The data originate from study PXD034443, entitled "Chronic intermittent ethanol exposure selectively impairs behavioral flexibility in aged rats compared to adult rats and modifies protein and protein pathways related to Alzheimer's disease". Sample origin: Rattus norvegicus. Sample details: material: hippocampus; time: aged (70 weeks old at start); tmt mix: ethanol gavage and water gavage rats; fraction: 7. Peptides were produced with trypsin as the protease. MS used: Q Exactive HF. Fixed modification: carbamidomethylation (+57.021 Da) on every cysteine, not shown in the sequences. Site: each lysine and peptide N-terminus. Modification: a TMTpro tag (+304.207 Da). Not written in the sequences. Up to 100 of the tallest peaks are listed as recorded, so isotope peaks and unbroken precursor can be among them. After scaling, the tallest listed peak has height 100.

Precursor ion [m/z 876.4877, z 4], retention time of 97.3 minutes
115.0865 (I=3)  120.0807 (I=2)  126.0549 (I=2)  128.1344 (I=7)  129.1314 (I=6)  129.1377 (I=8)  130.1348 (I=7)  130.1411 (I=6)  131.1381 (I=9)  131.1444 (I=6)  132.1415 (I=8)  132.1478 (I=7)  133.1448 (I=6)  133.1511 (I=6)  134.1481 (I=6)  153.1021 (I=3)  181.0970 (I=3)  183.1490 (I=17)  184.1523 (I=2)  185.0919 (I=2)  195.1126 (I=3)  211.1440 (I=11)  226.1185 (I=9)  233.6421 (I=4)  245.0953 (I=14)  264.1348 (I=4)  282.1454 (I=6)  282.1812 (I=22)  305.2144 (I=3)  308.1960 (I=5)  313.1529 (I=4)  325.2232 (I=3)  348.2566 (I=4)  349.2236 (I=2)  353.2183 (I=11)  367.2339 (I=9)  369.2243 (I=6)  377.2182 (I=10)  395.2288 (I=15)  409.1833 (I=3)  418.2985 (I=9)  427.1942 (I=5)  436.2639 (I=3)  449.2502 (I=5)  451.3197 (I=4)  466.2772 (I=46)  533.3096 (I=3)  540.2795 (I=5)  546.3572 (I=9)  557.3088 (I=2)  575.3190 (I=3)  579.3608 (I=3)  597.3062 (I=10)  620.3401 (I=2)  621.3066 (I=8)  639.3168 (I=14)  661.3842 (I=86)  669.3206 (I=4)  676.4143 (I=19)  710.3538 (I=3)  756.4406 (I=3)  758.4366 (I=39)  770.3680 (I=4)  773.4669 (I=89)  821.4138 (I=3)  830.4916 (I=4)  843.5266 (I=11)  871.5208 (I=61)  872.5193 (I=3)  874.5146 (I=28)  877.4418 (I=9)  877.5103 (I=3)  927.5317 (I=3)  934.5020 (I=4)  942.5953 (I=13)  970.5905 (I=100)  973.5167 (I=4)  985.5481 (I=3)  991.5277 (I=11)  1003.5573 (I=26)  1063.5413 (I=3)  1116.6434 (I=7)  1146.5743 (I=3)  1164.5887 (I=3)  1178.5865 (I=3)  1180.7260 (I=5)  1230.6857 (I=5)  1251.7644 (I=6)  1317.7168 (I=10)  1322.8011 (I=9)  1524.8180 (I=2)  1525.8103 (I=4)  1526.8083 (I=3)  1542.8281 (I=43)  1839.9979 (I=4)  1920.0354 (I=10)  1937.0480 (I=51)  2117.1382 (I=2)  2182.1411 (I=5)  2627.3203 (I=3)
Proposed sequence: LQDPLVPIAAPM(ox)PPSIPQSNLETPPLPPPR (confidence 0.99)
Formula: C154[13C]7H261N37[15N]2O45S
Theoretical neutral mass: 3501.9230 Da
Mass error: -0.4 ppm
Bonds covered: 22 of 29
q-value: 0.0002
Residues whose order the peaks leave open: P7-I8, P11-M12, P14-I16, P17-Q18, P28-R30
Ions assigned: 369.2243 -> y_3, 466.2772 -> y_4, 233.6421 -> y_4++, 579.3608 -> y_5, 676.4143 -> y_6, 773.4669 -> y_7, 874.5146 -> y_8, 1003.5573 -> y_9, 1116.6434 -> y_10, 1230.6857 -> y_11, 1317.7168 -> y_12, 1542.8281 -> y_14, 1839.9979 -> y_17, 1937.0480 -> y_18, 418.2985 -> b_1, 546.3572 -> b_2, 661.3842 -> b_3, 758.4366 -> b_4, 871.5208 -> b_5, 970.5905 -> b_6, 1180.7260 -> b_8, 1251.7644 -> b_9, 1322.8011 -> b_10, 449.2502 -> y_4-NH3, 756.4406 -> y_7-NH3, 985.5481 -> y_9-H2O, 1524.8180 -> y_14-H2O, 1525.8103 -> y_14-NH3, 1920.0354 -> y_18-NH3, 2117.1382 -> y_20-CH4SO, 843.5266 -> a_5, 942.5953 -> a_6, 183.1490 -> internal PL-CO, 185.0919 -> internal PS, 195.1126 -> internal PP, 211.1440 -> internal PL, 226.1185 -> internal PQ, 245.0953 -> internal PM(ox), 264.1348 -> internal PPS-H2O, 282.1454 -> internal PPS, 282.1812 -> internal PIA, 308.1960 -> internal PPL, 313.1529 -> internal PQS, 353.2183 -> internal PIAA, 395.2288 -> internal PPSI, 427.1942 -> internal PQSN, 540.2795 -> internal PQSNL, 597.3062 -> internal PIAAPM(ox), 620.3401 -> internal PPSIPQ, 639.3168 -> internal PM(ox)PPSI, 669.3206 -> internal PQSNLE, 305.2144 -> whole tag, 128.1344 -> reporter ion, 129.1314 -> reporter ion, 129.1377 -> reporter ion, 130.1348 -> reporter ion, 130.1411 -> reporter ion, 131.1381 -> reporter ion, 131.1444 -> reporter ion, 132.1415 -> reporter ion, 132.1478 -> reporter ion, 133.1448 -> reporter ion, 133.1511 -> reporter ion, 134.1481 -> reporter ion, 184.1523 -> internal PL-CO isotope, 872.5193 -> b_5 isotope, 1526.8083 -> y_14-NH3 isotope